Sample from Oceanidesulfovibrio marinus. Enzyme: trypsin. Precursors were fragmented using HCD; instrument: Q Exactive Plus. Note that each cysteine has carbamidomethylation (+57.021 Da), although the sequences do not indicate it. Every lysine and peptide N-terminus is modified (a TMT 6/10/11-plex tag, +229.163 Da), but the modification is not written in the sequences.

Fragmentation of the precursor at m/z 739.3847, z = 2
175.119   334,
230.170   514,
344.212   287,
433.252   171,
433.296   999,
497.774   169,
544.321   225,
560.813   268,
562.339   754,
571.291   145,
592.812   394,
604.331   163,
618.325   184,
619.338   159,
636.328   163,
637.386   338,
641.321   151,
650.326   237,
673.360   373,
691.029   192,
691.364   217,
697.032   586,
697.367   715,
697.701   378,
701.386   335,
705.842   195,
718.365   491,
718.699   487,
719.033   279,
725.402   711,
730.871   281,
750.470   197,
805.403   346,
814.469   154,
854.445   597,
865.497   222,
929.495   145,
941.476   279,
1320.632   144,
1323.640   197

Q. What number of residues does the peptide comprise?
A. The peptide is 11 residues long.

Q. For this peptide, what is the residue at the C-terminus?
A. Residue: arginine (R).

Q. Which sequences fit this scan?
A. NFQADEAANIR (prob. 99%)

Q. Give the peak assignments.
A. 175.12 -> y(1), 230.17 -> tag ion, 344.21 -> b(1), 544.32 -> y(5), 619.34 -> b(3), 673.36 -> y(6), 730.87 -> parent-NH3²⁺, 805.40 -> b(5)

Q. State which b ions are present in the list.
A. b1, b3 and b5.

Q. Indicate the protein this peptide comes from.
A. DUF4189 domain-containing protein (E8L03_08530, A0ABX6NED9), residues 57 to 67; it is shared, with other genes numbering 1.

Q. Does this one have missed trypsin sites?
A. Missed sites: 0.